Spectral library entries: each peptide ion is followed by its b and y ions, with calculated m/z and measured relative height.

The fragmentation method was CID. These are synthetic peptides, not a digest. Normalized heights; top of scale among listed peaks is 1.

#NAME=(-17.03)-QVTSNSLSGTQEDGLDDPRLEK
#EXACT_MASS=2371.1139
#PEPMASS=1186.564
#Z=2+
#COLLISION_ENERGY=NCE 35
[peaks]
513.230 <0.020> "b5"
600.262 <0.050> "b6"
642.393 <1.000> "y5"
643.815 <0.200> "y11^2"
713.346 <0.020> "b7"
757.420 <0.060> "y6"
758.368 <0.010> "y13^2"
800.378 <0.040> "b8"
830.395 <0.010> "y15^2"
857.400 <0.010> "b9"
872.447 <0.020> "y7"
886.937 <0.020> "y16^2"
930.453 <0.010> "y17^2"
958.448 <0.030> "b10"
985.531 <0.010> "y8"
987.474 <0.010> "y18^2"
1030.990 <0.020> "y19^2"
1042.553 <0.300> "y9"
1081.514 <0.020> "y20^2"
1113.511 <0.020> "b21^2"
1131.048 <0.020> "y21^2"
1157.580 <0.050> "y10"
1215.549 <0.050> "b12"
1286.622 <0.020> "y11"
1387.597 <0.010> "b14"
1414.681 <0.020> "y12"
1500.681 <0.020> "b15"
1515.729 <0.020> "y13"
1572.750 <0.050> "y14"
1659.782 <0.060> "y15"
1730.735 <0.010> "b17"
1772.866 <0.010> "y16"

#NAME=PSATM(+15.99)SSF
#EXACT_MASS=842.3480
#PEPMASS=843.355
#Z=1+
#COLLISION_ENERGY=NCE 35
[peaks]
253.118 <0.038> "y2"
256.129 <0.057> "b3"
340.150 <0.038> "y3"
357.177 <0.415> "b4"
487.186 <0.547> "y4"
504.212 <1.000> "b5"
588.233 <0.604> "y5"
591.244 <0.547> "b6"
659.271 <0.415> "y6"
678.276 <0.755> "b7"
746.303 <0.151> "y7"

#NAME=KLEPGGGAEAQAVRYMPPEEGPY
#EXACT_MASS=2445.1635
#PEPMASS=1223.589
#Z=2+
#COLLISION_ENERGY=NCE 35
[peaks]
371.229 <0.020> "b3"
639.346 <0.010> "b7"
691.293 <0.070> "y6"
710.383 <0.020> "b8"
788.346 <1.000> "y7"
829.920 <0.040> "b16^2"
839.426 <0.040> "b9"
878.446 <0.020> "b17^2"
910.463 <0.030> "b10"
919.387 <0.040> "y8"
926.972 <0.010> "b18^2"
991.494 <0.150> "b19^2"
1038.521 <0.240> "b11"
1056.015 <0.390> "b20^2"
1082.450 <0.030> "y9"
1084.526 <0.120> "b21^2"
1103.000 <0.020> "y21^2"
1109.559 <0.030> "b12"
1133.052 <0.080> "b22^2"
1159.542 <0.110> "y22^2"
1208.627 <0.050> "b13"
1238.551 <0.120> "y10"
1337.620 <0.050> "y11"
1364.728 <0.040> "b14"
1408.657 <0.090> "y12"
1527.791 <0.040> "b15"
1536.715 <0.030> "y13"
1607.752 <0.100> "y14"
1658.832 <0.680> "b16"
1736.795 <0.030> "y15"
1755.885 <0.050> "b17"
1807.832 <0.010> "y16"
1864.853 <0.020> "y17"
1921.875 <0.030> "y18"
1978.896 <0.020> "y19"

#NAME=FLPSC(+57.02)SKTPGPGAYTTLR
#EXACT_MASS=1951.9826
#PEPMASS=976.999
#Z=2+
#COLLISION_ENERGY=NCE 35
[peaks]
490.298 <0.020> "y4"
653.362 <0.030> "y5"
692.307 <0.020> "b6"
724.399 <0.020> "y6"
754.880 <0.030> "y14^2"
798.396 <0.020> "y15^2"
820.402 <0.070> "b7"
846.922 <1.000> "y16^2"
878.473 <0.060> "y8"
889.943 <0.010> "b17^2"
903.464 <0.100> "y17^2"
921.450 <0.250> "b8"
935.495 <0.080> "y9"
1032.547 <0.960> "y10"
1075.524 <0.030> "b10"
1133.595 <0.310> "y11"
1261.690 <0.060> "y12"
1300.635 <0.010> "b13"
1348.722 <0.080> "y13"
1463.699 <0.010> "b14"
1508.753 <0.010> "y14"
1595.785 <0.020> "y15"
1692.837 <0.050> "y16"
1778.878 <0.020> "b17"

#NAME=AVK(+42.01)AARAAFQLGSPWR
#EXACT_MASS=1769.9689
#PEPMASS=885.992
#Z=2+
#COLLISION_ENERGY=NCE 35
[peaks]
341.218 <0.210> "b3"
361.198 <0.020> "y2"
412.255 <0.070> "b4"
458.251 <0.200> "y3"
464.772 <0.040> "b9^2"
483.293 <0.080> "b5"
495.761 <0.050> "y8^2"
528.801 <0.120> "b10^2"
531.280 <0.020> "y9^2"
545.283 <0.200> "y4"
566.799 <0.070> "y10^2"
585.343 <0.120> "b11^2"
602.305 <0.380> "y5"
613.854 <0.030> "b12^2"
639.394 <0.280> "b6"
644.849 <0.060> "y11^2"
657.370 <0.030> "b13^2"
680.368 <0.120> "y12^2"
705.896 <0.020> "b14^2"
710.431 <0.110> "b7"
715.389 <0.320> "y6"
715.886 <0.220> "y13^2"
781.468 <0.230> "b8"
798.936 <0.050> "b15^2"
800.939 <0.170> "y14^2"
843.447 <0.240> "y7"
850.473 <0.110> "y15^2"
928.536 <0.250> "b9"
990.516 <0.380> "y8"
1056.595 <0.420> "b10"
1061.553 <0.460> "y9"
1132.590 <0.840> "y10"
1169.679 <0.480> "b11"
1226.700 <0.370> "b12"
1313.732 <1.000> "b13"
1359.728 <0.030> "y12"
1410.785 <0.010> "b14"
1430.765 <0.030> "y13"
1596.865 <0.300> "b15"

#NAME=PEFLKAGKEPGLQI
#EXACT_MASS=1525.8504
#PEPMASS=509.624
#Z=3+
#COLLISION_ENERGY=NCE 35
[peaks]
227.103 <0.141> "b2"
260.160 <0.040> "y2"
343.697 <0.030> "b6^2"
372.208 <0.010> "b7^2"
374.171 <0.071> "b3"
436.255 <0.030> "b8^2"
456.761 <0.273> "y9^2"
487.255 <0.131> "b4"
500.777 <0.081> "b9^2"
520.809 <0.040> "y10^2"
527.319 <0.061> "y5"
549.303 <0.020> "b10^2"
577.351 <0.040> "y11^2"
577.814 <0.071> "b11^2"
615.350 <0.101> "b5"
634.356 <0.465> "b12^2"
650.885 <1.000> "y12^2"
656.361 <0.020> "y6"
686.387 <0.030> "b6"
698.385 <0.959> "b13^2"
715.406 <0.172> "y13^2"
743.409 <0.020> "b7"
841.478 <0.040> "y8"
871.504 <0.020> "b8"
912.515 <0.040> "y9"

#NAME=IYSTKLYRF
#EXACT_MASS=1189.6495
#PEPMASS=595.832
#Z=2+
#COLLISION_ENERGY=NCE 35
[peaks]
277.155 <0.250> "b2"
299.671 <0.030> "y4^2"
322.187 <0.100> "y2"
364.187 <0.140> "b3"
414.242 <0.060> "y6^2"
457.758 <1.000> "y7^2"
465.234 <0.040> "b4"
485.251 <0.410> "y3"
513.293 <0.480> "b8^2"
539.290 <0.920> "y8^2"
598.335 <0.080> "y4"
706.413 <0.120> "b6"
726.430 <0.340> "y5"
827.477 <0.300> "y6"
869.477 <0.040> "b7"
914.509 <0.950> "y7"
1077.573 <0.060> "y8"

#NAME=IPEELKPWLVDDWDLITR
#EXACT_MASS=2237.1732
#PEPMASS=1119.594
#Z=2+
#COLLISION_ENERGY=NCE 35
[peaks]
469.229 <0.140> "b4"
502.335 <0.090> "y4"
582.313 <0.100> "b5"
617.362 <0.010> "y5"
710.408 <0.210> "b6"
764.893 <0.010> "y12^2"
803.441 <0.180> "y6"
828.941 <0.050> "y13^2"
885.483 <0.040> "y14^2"
918.468 <0.150> "y7"
950.004 <0.080> "y15^2"
993.540 <0.030> "b8"
1014.525 <0.040> "y16^2"
1033.495 <0.080> "y8"
1063.052 <0.100> "y17^2"
1106.625 <0.040> "b9"
1132.563 <0.070> "y9"
1205.693 <0.040> "b10"
1245.647 <0.050> "y10"
1320.720 <0.080> "b11"
1431.727 <0.030> "y11"
1435.747 <0.080> "b12"
1528.779 <1.000> "y12"
1656.874 <0.070> "y13"
1736.853 <0.050> "b14"
1769.958 <0.020> "y14"

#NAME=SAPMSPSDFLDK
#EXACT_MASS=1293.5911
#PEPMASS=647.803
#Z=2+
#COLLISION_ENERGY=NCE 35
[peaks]
474.202 <0.020> "b5"
568.768 <1.000> "y10^2"
821.404 <0.050> "y7"
908.436 <0.040> "y8"
1136.529 <0.020> "y10"